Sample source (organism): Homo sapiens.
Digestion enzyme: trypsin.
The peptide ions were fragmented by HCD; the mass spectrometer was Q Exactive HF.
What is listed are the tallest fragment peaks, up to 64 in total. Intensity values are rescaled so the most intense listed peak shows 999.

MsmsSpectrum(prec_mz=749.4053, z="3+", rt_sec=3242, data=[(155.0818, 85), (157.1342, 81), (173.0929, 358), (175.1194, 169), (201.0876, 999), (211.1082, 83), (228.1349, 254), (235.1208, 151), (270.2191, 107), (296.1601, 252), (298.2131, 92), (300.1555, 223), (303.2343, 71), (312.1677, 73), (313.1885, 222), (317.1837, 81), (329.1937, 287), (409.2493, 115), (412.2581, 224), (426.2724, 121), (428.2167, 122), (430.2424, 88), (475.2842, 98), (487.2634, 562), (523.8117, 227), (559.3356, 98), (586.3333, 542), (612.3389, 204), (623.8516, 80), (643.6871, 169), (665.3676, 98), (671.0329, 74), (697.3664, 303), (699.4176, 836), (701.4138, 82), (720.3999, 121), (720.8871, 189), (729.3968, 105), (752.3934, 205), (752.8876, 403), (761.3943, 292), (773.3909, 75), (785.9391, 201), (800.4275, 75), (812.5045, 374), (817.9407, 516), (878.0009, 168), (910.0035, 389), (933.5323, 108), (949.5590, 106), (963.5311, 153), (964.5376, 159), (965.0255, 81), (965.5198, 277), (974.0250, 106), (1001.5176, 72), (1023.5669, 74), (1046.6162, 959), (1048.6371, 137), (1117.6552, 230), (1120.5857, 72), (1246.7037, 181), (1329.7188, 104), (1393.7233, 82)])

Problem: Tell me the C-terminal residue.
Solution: R (arginine).

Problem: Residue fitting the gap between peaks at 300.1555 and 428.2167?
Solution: The residue mass of glutamine (Q) is 128.0586, which matches the gap of 128.0612.

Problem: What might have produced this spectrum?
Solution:
1) AEVQK[Propionyl]LQM[Oxidation]EAPHIIVGTPGR (confidence 90%)

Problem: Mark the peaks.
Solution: 175.1194 (y1); 329.1937 (y3); 430.2424 (y4); 487.2634 (y5); 586.3333 (y6); 699.4176 (y7); 812.5045 (y8); 949.5590 (y9); 475.2842 (y9 2+); 1046.6162 (y10); 523.8117 (y10 2+); 1117.6552 (y11); 559.3356 (y11 2+); 1246.7037 (y12); 623.8516 (y12 2+); 1393.7233 (y13); 697.3664 (y13 2+); 761.3943 (y14 2+); 817.9407 (y15 2+); 910.0035 (y16 2+); 974.0250 (y17 2+); 1023.5669 (y18 2+); 201.0876 (b2); 300.1555 (b3); 428.2167 (b4); 612.3389 (b5); 312.1677 (y3-NH3); 665.3676 (y13-CH4SO 2+); 729.3968 (y14-CH4SO 2+); 752.3934 (y14-H2O 2+); 752.8876 (y14-NH3 2+); 785.9391 (y15-CH4SO 2+); 878.0009 (y16-CH4SO 2+); 965.0255 (y17-H2O 2+); 965.5198 (y17-NH3 2+); 173.0929 (a2); 155.0818 (int PG); 228.1349 (int VQ); 235.1208 (int PH); 270.2191 (int K[Propionyl]L-CO); 298.2131 (int K[Propionyl]L); 313.1885 (int QK[Propionyl]); 412.2581 (int VQK[Propionyl]); 426.2724 (int QK[Propionyl]L)